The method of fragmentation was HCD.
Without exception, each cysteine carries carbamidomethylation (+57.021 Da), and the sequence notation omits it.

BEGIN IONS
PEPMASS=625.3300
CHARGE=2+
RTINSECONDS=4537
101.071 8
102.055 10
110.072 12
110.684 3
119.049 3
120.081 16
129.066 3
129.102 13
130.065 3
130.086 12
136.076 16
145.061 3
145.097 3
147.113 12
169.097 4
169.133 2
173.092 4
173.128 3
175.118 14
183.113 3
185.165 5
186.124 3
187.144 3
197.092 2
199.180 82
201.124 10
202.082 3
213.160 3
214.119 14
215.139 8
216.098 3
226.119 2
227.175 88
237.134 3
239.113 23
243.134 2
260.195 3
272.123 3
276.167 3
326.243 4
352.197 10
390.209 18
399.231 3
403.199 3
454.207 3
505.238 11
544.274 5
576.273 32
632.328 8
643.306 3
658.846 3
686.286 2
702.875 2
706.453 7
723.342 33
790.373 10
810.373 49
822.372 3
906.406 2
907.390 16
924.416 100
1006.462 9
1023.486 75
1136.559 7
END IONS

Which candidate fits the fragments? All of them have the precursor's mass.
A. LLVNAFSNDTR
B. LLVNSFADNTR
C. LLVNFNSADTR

Which one? B, LLVNSFADNTR. Matches among the b and y ions: 9 for A, 12 for B and 8 for C.

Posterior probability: 0.99
Fragment annotation:
- y8, 924.416
- b2, 227.175
- a2, 199.180
- y9, 1023.486
- y7, 810.373
- y6, 723.342
- y5, 576.273
- y3, 390.209
- y8-NH3, 907.390
- immonium F, 120.081
- y1, 175.118
- internal VN, 214.119
- y4, 505.238
- y9-NH3, 1006.462
- y10, 1136.559
- internal LV-CO, 185.165
- b3, 326.243
- internal NT, 216.098
- internal NS, 202.082
- internal VN-CO, 186.124
- internal LV, 213.160
- y2, 276.167
- y8-H2O, 906.406